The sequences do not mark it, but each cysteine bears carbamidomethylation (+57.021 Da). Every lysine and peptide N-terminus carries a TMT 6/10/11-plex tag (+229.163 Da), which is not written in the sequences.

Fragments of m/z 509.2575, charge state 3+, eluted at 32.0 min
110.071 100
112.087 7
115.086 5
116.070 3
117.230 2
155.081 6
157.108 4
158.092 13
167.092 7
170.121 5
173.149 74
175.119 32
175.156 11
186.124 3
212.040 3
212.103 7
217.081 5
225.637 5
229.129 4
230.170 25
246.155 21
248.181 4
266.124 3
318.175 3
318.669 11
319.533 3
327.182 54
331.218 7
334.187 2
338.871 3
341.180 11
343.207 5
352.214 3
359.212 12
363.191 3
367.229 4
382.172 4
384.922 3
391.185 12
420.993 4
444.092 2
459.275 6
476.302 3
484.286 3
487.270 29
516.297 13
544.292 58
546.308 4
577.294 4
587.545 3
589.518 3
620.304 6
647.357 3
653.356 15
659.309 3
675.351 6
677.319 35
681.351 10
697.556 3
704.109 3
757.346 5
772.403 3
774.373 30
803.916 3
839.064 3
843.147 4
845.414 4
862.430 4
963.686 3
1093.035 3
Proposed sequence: EQGHAPGGTSQ[Deamidated]AR (prob. 0.98)
Precursor error: +1.5 ppm | Matched intensity: 61% | Backbone bonds with an ion: 9 of 12 | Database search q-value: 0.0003 | Protein's organism: Homo sapiens | Order not shown by the fragments: G8-Q11
Peak identities: y(1) = 175.119, y(2) = 246.155, y(6) = 620.304, y(7) = 677.319, y(8) = 774.373, y(9) = 845.414, b(1) = 359.212, b(2) = 487.270, b(3) = 544.292, b(4) = 681.351, b(4)^2+ = 341.180, y(1)-H2O = 157.108, y(1)-NH3 = 158.092, y(2)-NH3 = 229.129, y(7)-H2O = 659.309, y(8)-NH3 = 757.346, a(1) = 331.218, a(2) = 459.275, a(3) = 516.297, a(4) = 653.356, PG internal = 155.081, PGG internal = 212.103, SQ[Deamidated] internal = 217.081, GHA internal = 266.124, immonium H = 110.071, immonium R-NH3 = 112.087, whole tag = 230.170

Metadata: The sample comes from Homo sapiens. Experimental condition: strain: HuCCT1; material: biliary tract cancer cells; extract: whole proteome. Proteins were digested with trypsin. Instrument | Q Exactive.